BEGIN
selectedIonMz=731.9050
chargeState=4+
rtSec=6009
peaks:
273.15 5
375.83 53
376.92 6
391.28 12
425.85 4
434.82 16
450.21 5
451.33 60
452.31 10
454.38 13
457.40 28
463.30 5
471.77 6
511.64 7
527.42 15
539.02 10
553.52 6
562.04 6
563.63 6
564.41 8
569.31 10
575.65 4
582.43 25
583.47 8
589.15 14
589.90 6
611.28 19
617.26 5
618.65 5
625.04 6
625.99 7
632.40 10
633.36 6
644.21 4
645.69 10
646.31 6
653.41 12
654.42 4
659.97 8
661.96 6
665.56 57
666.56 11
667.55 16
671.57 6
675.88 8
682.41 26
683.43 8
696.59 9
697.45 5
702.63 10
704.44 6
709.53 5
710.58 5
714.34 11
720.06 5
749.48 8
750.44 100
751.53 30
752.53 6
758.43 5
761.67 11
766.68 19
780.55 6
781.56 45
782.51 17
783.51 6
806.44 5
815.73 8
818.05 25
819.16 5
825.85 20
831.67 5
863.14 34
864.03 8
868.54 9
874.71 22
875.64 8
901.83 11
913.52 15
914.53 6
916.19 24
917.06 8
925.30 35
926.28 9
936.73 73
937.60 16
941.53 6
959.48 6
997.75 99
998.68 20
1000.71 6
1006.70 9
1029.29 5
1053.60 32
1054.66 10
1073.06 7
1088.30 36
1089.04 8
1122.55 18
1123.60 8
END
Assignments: {"451.33": "y1+", "582.43": "y2+", "653.41": "y3+", "750.44": "y4+", "375.83": "y4++", "913.52": "y5+", "457.40": "y5++", "539.02": "y6++", "702.63": "y9++", "831.67": "y11++", "936.73": "y13++", "1000.71": "y14++", "1029.29": "y15++", "569.31": "b2+", "682.41": "b3+", "781.56": "b4+", "868.54": "b5+", "1053.60": "b7+", "761.67": "b11++", "818.05": "b12++", "874.71": "b13++", "925.30": "b14++", "1006.70": "b15++", "1088.30": "b16++", "916.19": "b14-H2O++", "997.75": "b15-H2O++", "452.31": "y1+ isotope", "583.47": "y2+ isotope", "683.43": "b3+ isotope", "751.53": "y4+ isotope", "782.51": "b4+ isotope", "914.53": "y5+ isotope", "1054.66": "b7+ isotope"}
Call: [TMTpro]-TYLVSGQPLEEIITYYPAMK[TMTpro]
Estimated confidence: 0.99
Alternatives: none
PTMs: a TMTpro tag on the N-terminus and a TMTpro tag on K20 | Formula: C124[13C]14H216N24[15N]4O38S | Calculated monoisotopic mass: 2923.5902 Da | Source protein: Prostaglandin E synthase 2 (PTGES2, Q9H7Z7) | Organism: Homo sapiens | Neutral mass: 2923.591 Da

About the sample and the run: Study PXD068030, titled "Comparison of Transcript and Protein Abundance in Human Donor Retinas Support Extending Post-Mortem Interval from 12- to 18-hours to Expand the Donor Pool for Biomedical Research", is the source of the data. Origin (species): Homo sapiens. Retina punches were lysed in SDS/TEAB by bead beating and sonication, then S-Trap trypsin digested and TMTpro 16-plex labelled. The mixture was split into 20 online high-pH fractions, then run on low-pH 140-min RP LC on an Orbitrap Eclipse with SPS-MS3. Experimental condition: material: retina (macular punch inferior to fovea); mixed in multiplex: post-mortem interval 12 h and 18 h, 7 donors; fraction: high pH fraction 32% acetonitrile. The proteins underwent trypsin digestion. For these measurements the instrument was Orbitrap Eclipse and fragmentation was done by CID. Expect fragment mass errors of up to 0.5 m/z.